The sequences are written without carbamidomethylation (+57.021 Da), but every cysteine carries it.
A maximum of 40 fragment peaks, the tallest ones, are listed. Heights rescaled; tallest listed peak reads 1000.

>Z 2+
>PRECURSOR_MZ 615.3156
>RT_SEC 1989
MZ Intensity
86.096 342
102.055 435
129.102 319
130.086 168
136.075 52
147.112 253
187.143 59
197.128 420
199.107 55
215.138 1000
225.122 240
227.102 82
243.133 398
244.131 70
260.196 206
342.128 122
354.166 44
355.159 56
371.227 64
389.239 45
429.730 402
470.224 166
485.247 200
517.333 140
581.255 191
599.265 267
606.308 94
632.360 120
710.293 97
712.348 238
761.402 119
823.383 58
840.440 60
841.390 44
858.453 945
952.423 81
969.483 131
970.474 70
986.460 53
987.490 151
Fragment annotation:
86.096	imm L/I
102.055	a1
129.102	y1-H2O
130.086	y1-NH3
147.112	y1
199.107	int EP-CO
215.138	a2
225.122	b2-H2O
227.102	int EP
243.133	b2
244.131	int DK
260.196	y2
342.128	int PED
354.166	b3-H2O
371.227	y3-H2O
389.239	y3
429.730	y7^2
470.224	int PEDK
485.247	y8-H2O^2
517.333	y4
599.265	int PEDKE
606.308	parent-H2O^2
632.360	y5
712.348	int PEDKEI
761.402	y6
823.383	b7-H2O
840.440	y7-H2O
841.390	b7
858.453	y7
952.423	b8-H2O
969.483	y8-H2O
970.474	y8-NH3
987.490	y8
Match: ELEPEDKEIK (very strong)
Modified residues: none
Calculated monoisotopic mass: 1228.6187 Da
Error: -1.7 ppm
Matched intensity: 88%
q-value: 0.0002
Protein: Uncharacterized protein (MEDL_12583, A0A8S3QXK3)
Position in protein: 420-429
Protein's organism: Mytilus edulis
Neutral mass: 1228.617 Da
Residues the ladder does not order: E1-L2

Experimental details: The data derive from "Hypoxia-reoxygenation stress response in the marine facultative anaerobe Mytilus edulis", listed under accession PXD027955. The sample derives from Mytilus edulis. The sample: material: digestive gland mitochondria; extract: phosphoprotein enrichment; treatment: hypoxia-reoxygenation (10 min anoxia, 15 min reoxygenation). Proteolysis was carried out with trypsin. Instrument | Q Exactive.